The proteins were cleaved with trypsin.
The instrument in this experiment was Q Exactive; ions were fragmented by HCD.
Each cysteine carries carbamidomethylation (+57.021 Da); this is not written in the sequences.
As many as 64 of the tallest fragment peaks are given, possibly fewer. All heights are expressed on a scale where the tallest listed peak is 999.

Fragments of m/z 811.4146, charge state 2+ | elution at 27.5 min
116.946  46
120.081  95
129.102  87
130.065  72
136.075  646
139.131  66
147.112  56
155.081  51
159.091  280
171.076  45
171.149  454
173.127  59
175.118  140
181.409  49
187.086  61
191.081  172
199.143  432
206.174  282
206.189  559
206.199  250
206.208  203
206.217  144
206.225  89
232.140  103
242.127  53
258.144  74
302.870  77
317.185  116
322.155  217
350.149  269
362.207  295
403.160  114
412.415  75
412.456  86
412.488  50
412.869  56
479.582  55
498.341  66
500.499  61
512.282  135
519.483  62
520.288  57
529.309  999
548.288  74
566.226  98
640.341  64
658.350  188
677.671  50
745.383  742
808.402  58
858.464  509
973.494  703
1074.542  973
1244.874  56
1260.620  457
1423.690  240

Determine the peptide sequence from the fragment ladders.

In neutral form, the 2+ precursor at m/z 811.4146 has a mass of 1620.815 Da.

The y ladder begins at 19.018 (water plus a proton) and is read from the C-terminus:
y1 175.118: +156.100 = R
y2 232.140: +57.022 = G
y? 529.309: +297.169 = an unresolved gap
y? 658.350: +129.041 = E
y? 745.383: +87.033 = S
y? 858.464: +113.081 = L/I
y? 973.494: +115.030 = D
y? 1074.542: +101.048 = T
y? 1260.620: +186.078 = W
y? 1423.690: +163.070 = Y
Delta (MH+ - last y): 198.13 = tentatively V + V

Start at 1.007 (a proton) and follow the b series from the N-terminus:
b2 199.143: +198.136 = tentatively V + V
b3 362.207: +163.064 = Y
b4 548.288: +186.081 = W

From these steps alone: {198.136}YWTDLSE{297.169}GR. Leu and Ile weigh the same, so both are written L.

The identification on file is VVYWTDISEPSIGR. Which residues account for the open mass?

Gap 198.136 -> VV (198.137)
Gap 297.169 -> PSI (297.169)
Total: 1620.815 Da calculated, 1620.815 Da from the precursor.

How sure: 99%
Interpreted peaks:
529.309  y5
1074.542  y10
745.383  y7
973.494  y9
136.075  imm. Y
858.464  y8
1260.620  y11
171.149  a2
199.143  b2
362.207  b3
159.091  imm. W
350.149  int YW
1423.690  y12
322.155  int YW-CO
658.350  y6
175.118  y1
512.282  y5-NH3
403.160  int WTD
232.140  y2
566.226  int YWTD
258.144  int SIG
548.288  b4
640.341  y6-H2O
520.288  a4